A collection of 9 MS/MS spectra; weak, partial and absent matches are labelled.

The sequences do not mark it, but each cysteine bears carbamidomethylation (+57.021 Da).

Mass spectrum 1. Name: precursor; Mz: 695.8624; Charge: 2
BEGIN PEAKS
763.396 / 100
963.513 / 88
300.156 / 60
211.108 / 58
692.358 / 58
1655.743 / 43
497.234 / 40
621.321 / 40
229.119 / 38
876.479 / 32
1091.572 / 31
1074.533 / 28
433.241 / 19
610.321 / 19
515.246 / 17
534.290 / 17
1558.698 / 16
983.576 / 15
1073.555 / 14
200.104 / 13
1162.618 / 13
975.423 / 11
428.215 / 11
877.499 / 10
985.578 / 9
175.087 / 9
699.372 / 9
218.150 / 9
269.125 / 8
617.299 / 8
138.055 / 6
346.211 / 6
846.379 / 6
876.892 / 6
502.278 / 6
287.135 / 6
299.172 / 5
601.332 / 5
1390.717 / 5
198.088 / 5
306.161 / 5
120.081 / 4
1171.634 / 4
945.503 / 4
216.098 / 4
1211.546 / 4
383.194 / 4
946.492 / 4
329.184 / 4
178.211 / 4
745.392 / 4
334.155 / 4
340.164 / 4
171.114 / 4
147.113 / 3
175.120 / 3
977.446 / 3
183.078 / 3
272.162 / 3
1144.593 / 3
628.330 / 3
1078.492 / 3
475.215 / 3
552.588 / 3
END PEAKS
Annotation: no ion series assigned
Possible peptides: unknown

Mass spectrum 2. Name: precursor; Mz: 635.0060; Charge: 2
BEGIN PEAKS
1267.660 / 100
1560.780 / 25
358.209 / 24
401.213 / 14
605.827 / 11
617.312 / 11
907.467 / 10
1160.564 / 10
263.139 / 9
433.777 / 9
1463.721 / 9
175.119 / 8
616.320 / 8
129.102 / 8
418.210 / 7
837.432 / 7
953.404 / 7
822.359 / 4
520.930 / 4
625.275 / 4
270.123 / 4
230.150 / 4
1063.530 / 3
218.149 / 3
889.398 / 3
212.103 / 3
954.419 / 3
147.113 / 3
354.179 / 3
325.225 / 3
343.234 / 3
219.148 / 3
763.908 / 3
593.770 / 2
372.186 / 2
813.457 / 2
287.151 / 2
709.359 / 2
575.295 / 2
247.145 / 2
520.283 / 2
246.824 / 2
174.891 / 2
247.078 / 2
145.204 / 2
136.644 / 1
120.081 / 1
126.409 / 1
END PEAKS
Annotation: no ion series assigned
Possible peptides: no peptide assigned

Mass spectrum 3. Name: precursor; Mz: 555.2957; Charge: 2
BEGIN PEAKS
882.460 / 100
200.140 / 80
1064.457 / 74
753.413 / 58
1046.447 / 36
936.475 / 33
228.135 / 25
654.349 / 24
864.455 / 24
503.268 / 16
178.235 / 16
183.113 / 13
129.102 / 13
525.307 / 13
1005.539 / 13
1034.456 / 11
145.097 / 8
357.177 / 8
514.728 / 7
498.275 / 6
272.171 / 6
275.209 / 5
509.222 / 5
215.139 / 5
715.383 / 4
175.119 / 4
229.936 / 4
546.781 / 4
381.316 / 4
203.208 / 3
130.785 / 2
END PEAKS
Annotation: 275.209 y2, 525.307 y4, 654.349 y5, 753.413 y6, 882.460 y7, 498.275 y8^2+, 228.135 b2, 357.177 b3, 129.102 y1-18, 864.455 y7-18, 200.140 a2, 546.781 prec-17^2+
Possible peptides:
#1 NLEVESYKK | near certain, 98%

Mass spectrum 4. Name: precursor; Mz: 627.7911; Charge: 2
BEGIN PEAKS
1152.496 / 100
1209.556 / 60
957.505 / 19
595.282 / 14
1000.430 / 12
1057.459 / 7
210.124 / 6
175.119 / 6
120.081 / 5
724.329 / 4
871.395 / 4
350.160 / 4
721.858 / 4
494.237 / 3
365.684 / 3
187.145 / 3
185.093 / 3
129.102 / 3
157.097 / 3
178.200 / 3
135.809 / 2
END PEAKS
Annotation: no ion series assigned
Possible peptides: no reliable match

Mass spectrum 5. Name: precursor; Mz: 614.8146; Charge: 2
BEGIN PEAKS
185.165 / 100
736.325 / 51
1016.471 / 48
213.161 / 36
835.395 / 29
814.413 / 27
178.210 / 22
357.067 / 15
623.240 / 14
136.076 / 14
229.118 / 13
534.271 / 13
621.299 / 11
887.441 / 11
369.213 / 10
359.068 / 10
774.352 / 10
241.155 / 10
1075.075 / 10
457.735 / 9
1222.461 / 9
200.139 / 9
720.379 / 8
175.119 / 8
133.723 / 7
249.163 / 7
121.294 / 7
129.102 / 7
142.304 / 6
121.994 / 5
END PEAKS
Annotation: no ion series assigned
Possible peptides: unknown

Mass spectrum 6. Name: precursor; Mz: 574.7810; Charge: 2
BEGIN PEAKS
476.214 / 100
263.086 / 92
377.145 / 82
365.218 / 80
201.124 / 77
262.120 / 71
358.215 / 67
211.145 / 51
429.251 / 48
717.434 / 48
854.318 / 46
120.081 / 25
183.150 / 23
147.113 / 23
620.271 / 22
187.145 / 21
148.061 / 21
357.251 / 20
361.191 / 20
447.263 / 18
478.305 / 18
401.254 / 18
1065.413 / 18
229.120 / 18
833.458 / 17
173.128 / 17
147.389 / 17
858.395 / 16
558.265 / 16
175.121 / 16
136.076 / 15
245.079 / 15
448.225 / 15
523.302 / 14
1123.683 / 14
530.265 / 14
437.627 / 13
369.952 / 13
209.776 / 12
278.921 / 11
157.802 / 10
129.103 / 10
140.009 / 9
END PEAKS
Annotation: no ion series assigned
Possible peptides: unknown

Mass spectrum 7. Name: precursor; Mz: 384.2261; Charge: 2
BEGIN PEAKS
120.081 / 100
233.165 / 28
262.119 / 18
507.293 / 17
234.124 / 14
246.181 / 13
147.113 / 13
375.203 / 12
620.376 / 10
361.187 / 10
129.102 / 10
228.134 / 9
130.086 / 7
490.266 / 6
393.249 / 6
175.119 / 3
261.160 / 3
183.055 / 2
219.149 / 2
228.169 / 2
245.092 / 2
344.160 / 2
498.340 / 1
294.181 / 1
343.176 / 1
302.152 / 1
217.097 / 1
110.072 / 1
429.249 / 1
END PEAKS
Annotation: no ion series assigned
Possible peptides: unassigned

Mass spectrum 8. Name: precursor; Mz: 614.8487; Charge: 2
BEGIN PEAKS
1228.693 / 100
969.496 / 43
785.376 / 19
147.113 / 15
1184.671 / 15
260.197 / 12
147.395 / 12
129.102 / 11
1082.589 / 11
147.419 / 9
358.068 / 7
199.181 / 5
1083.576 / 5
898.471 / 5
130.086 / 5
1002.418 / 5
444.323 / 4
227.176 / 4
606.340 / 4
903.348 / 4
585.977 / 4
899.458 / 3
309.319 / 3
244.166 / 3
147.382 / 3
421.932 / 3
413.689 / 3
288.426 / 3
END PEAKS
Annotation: 147.113 y1, 260.197 y2, 444.323 y4, 785.376 b7, 898.471 b8, 969.496 b9, 1082.589 b10, 129.102 y1-18, 130.086 y1-17, 606.340 prec-17^2+, 1228.693 prec
Possible peptides:
#1 TPIRDSDLALK | very likely, 85%

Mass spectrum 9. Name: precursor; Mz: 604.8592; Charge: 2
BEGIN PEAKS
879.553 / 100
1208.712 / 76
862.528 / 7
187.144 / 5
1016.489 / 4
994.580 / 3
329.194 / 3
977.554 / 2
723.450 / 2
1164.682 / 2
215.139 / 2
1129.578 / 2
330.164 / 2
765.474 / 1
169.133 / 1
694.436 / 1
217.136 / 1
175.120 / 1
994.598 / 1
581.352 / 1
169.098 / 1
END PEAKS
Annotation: no ion series assigned
Possible peptides: no reliable match

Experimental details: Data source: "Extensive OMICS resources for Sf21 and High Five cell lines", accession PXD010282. Organisms in this study: Spodoptera frugiperda and Trichoplusia ni. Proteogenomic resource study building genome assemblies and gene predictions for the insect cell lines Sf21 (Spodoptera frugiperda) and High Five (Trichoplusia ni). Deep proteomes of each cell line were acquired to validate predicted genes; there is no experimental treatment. Cleaved with trypsin. Peaks come from MaxQuant's processed lists, in which most multiply charged fragments are given as 1+.